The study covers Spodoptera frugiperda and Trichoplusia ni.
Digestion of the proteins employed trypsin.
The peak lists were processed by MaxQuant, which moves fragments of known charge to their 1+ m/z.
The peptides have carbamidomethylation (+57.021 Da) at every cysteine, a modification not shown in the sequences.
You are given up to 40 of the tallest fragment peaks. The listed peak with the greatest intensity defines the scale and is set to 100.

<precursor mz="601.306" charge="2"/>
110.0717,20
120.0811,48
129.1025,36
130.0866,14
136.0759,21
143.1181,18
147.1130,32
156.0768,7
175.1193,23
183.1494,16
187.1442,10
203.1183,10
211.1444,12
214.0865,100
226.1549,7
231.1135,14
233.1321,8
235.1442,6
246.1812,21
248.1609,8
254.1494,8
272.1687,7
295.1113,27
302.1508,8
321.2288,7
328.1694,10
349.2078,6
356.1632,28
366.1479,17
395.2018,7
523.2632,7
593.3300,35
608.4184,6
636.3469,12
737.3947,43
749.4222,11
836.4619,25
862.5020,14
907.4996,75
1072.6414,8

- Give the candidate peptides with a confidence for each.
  {"FM[Oxidation]AVTLQGYR": "99%"}

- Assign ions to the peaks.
  Imm-F 120.0811
Imm-Y 136.0759
y1 175.1193
b2-CH4SO 231.1135
b2 295.1113
b3-CH4SO 302.1508
b3 366.1479
y3 395.2018
y4 523.2632
y5 636.3469
y6 737.3947
y7 836.4619
y8 907.4996

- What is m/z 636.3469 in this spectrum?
  The peak at m/z 636.3469 is assigned to y5, which represents the last 5 residues (LQGYR), charge 1+.

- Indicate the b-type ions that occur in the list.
  b2 and b3.

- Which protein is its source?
  DENN domain-containing protein Crag isoform X1 (LOC118274167, A0A9R0DBY9, Spodoptera frugiperda), residues 565 to 574 (shared; other genes: 1).

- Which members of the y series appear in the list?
  y1, y3, y4, y5, y6, y7 and y8.